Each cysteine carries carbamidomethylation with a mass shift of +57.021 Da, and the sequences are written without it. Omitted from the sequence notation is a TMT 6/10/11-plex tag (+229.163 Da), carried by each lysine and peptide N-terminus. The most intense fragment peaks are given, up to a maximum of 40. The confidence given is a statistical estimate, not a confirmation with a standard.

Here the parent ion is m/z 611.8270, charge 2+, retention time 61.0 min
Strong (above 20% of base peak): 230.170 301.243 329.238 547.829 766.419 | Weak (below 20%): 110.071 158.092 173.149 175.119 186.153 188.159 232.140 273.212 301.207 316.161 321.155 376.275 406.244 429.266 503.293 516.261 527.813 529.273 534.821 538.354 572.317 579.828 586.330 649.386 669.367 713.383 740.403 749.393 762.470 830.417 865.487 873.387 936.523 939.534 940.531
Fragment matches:
230.170  whole tag
301.243  a1
329.238  b1
503.293  y5
316.161  y3-NH3
586.330  y6-CH4SO
175.119  y1
830.417  y8-CH4SO
232.140  y2
158.092  y1-NH3
579.828  prec-CH4SO++
713.383  b5-CH4SO
Putative peptide: VPM[Oxidation]M[Oxidation]GITGR - high, 98%
Formula: C48[13C]4H92N13[15N]O15S2 | Precursor mass error: -1.5 ppm | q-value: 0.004 | Precursor neutral mass: 1221.639 Da

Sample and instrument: In terms of species, the sample is from Sus scrofa domesticus. Sample details: material: lung tissue; tmt mix: control and hydrogen sulfide inhalation lung samples; fraction: fraction 4. Enzyme: trypsin. Spectra were recorded on Orbitrap Fusion Lumos using HCD fragmentation.